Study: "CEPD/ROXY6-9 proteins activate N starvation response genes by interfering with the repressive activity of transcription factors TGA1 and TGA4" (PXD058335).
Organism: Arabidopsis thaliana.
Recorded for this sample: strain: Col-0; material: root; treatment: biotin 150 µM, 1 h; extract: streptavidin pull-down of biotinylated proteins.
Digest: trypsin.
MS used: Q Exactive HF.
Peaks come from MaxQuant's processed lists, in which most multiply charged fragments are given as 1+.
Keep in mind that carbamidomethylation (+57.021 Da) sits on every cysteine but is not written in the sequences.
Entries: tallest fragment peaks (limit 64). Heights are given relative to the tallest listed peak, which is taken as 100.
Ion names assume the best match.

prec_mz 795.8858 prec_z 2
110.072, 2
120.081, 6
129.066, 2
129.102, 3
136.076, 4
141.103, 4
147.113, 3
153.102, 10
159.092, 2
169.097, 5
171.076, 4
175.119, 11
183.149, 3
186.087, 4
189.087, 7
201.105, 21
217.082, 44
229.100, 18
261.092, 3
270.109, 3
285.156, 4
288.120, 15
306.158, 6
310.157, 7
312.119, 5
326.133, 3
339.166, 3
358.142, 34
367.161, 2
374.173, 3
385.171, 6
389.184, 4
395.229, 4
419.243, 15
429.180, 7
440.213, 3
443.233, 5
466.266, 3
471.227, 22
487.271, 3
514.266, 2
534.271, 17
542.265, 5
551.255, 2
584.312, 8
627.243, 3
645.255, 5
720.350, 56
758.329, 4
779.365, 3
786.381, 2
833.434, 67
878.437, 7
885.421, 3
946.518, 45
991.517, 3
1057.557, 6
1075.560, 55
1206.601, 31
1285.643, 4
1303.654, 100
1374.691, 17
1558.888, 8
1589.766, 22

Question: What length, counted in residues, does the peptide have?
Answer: Number of residues: 13.

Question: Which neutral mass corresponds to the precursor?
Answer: Taking the proton mass 1.00728 off the m/z and then multiplying by 2 gives 1589.757 Da.

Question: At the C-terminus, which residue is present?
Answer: R = arginine.

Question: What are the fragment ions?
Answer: y1 +R = 175.119 | y2 +M = 306.158 | y3 +I = 419.243 | y4 +D = 534.271 | y5 +W = 720.350 | y6 +I = 833.434 | y7 +I = 946.518 | y8 +E = 1075.560 | y9 +M = 1206.601 | y10 +P = 1303.654 | y11 +A = 1374.691 | b2 +TD = 217.082 | b3 +A = 288.120 | b4 +P = 385.171 | b6 +ME = 645.255 | y8-H2O = 1057.557 | y10-H2O = 1285.643 | b3-H2O = 270.109 | b4-H2O = 367.161 | b6-H2O = 627.243 | a2 = 189.087 | internal-AP-CO = 141.103 | internal-AP = 169.097 | internal-PM-CO = 201.105 | internal-PM = 229.100 | internal-ME = 261.092 | internal-PME = 358.142 | internal-MEI = 374.173 | internal-APME = 429.180 | internal-PMEI = 471.227 | internal-PMEII = 584.312 | imm. W = 159.092

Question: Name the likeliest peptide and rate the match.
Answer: TDAPMEIIWDIMR, 99%

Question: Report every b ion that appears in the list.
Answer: b2, b3, b4 and b6.

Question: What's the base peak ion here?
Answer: m/z 1303.654 represents y10, namely the last 10 residues (PMEIIWDIMR), charge 1+.

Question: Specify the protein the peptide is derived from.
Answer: tRNA (guanine(26)-N(2))-dimethyltransferase 1 (At5g15810, Q9LFU5), residues 454 to 466 (not unique: other genes encoding it, 3).